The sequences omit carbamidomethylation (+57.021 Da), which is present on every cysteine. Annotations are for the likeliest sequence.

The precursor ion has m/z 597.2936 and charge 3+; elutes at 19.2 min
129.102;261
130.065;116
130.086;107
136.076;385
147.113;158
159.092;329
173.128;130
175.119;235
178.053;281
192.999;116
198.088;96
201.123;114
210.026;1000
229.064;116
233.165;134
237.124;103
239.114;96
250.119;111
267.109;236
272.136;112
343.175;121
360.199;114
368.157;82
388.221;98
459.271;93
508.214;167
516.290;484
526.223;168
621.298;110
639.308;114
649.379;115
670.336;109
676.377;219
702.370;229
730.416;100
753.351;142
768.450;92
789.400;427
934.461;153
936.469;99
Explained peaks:
175.12: y1
360.20: y3
459.27: y4
516.29: y5
702.37: y6
789.40: y7
936.47: y8
267.11: b2
368.16: b3
526.22: b5
639.31: b6
753.35: b7
272.14: y2-NH3
343.18: y3-NH3
508.21: b5-H2O
621.30: b6-H2O
239.11: a2
173.13: int(SI-CO)
201.12: int(SI)
159.09: imm(W)
Peptide: HETASINTFSWGVANR (confident, 99%)
Modifications: none
Calculated mass: 1788.8543 Da
Precursor mass error: +2.6 ppm
Share of listed intensity explained: 48%
Bond coverage: 12 of 15
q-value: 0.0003
Neutral mass: 1788.859 Da

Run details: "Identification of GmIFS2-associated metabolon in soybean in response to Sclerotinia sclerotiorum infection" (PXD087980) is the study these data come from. The specimen is from Glycine max. The study looks for proteins that associate with soybean isoflavone synthase 2 (GmIFS2) in stems infected with Sclerotinia sclerotiorum, to characterise the isoflavonoid metabolon linked to glyceollin biosynthesis. GmIFS2-YFP transgenic plants were pulled down with anti-GFP beads and compared with wild-type extracts spiked with recombinant YFP, with three biological replicates per group. The peptides come from proteins digested with trypsin. MS/MS acquired on Q Exactive.